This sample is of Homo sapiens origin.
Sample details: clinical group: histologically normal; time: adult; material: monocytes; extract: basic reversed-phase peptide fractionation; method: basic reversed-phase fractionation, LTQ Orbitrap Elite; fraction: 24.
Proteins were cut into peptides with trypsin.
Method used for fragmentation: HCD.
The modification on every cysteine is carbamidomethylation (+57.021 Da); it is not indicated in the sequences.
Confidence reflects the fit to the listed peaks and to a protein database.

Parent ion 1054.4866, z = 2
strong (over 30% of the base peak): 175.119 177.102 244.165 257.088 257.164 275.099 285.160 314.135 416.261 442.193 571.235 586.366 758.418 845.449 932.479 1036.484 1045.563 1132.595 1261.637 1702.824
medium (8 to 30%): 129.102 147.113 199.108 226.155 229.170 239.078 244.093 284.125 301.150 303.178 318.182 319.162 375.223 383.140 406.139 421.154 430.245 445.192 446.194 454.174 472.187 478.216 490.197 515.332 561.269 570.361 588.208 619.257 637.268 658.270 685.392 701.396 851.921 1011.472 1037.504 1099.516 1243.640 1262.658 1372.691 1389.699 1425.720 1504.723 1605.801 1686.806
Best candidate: [+43.0058]-SSGMPTDQESLSSGDAVLQR
Confidence: 99%
Theoretical neutral mass: 2106.9488 Da
Precursor mass error: +4.7 ppm
Share of listed intensity explained: 54%
Observed mass: 2106.959 Da
Order not shown by the fragments: S1-G3, P5-T6
Fragment ions:
175.119	y1
199.108	int. PT
244.093	int. DQ
257.088	b3-H2O
275.099	b3
303.178	y2
314.135	int. PTD
406.139	b4
416.261	y3
442.193	int. PTDQ
515.332	y4
571.235	int. PTDQE
586.366	y5
658.270	int. PTDQES
701.396	y6
758.418	y7
845.449	y8
851.921	y16++
932.479	y9
1045.563	y10
1132.595	y11
1261.637	y12
1389.699	y13
1504.723	y14
1702.824	y16